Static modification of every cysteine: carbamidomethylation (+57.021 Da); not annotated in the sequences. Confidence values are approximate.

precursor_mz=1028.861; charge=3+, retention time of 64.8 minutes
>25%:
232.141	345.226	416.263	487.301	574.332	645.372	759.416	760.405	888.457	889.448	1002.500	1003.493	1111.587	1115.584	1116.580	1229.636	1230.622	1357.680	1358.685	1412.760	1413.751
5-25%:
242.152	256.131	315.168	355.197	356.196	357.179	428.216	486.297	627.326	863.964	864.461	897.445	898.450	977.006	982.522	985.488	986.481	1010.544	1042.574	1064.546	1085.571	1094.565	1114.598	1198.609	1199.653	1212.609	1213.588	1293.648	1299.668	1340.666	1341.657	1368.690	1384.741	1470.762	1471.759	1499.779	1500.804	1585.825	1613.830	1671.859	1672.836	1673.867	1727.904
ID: ADLGAAQNRLTSTISNLQN(deam)INENASAALGR, fairly high, 95%
Molecular formula: C126H214N42O48
Monoisotopic mass: 3083.5596 Da
Matched intensity: 72%
Cleavages seen: 23 of 29
Source protein: Flagellin (fliC, Q884Y7)
Position in protein: 211-240
Order not fixed by the main ion series: A1-G4, A6-Q7, N8-R9, G29-R30
Explained peaks: 232.141 y2 +GR | 345.226 y3 +L | 416.263 y4 +A | 487.301 y5 +A | 574.332 y6 +S | 645.372 y7 +A | 759.416 y8 +N | 888.457 y9 +E | 1002.500 y10 +N | 1115.584 y11 +I | 1230.622 y12 +N(deam) | 1358.685 y13 +Q | 1471.759 y14 +L | 1585.825 y15 +N | 1672.836 y16 +S | 1094.565 y21++ | 1229.636 y23++ +NR | 357.179 b4 | 428.216 b5 +A | 897.445 b9 | 1010.544 b10 +L | 1111.587 b11 +T | 1198.609 b12 +S | 1299.668 b13 +T | 1412.760 b14 +I | 1499.779 b15 +S | 1613.830 b16 +N | 863.964 b17++ +L | 985.488 b19++ +QN(deam) | 1212.609 y12-H2O | 1213.588 y12-NH3 | 1340.666 y13-H2O | 1341.657 y13-NH3 | 1085.571 y21-H2O++ | 977.006 b19-NH3++ | 242.152 int. LQ | 315.168 int. ISN | 356.196 int. NLQ | 864.461 b17++ isotope | 1116.580 y11 isotope | 1413.751 b14 isotope

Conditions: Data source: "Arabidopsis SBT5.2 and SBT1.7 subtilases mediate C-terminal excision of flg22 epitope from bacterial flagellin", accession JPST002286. Experimental condition: organism: Arabidopsis thaliana; strain: Columbia; material: submerged culture medium; genotype: wild type; medium: B5 liquid medium with 1% sucrose; extract: Lys-C/trypsin digest. Digestion was done with trypsin. The instrument in this experiment was Q Exactive; ions were fragmented by HCD.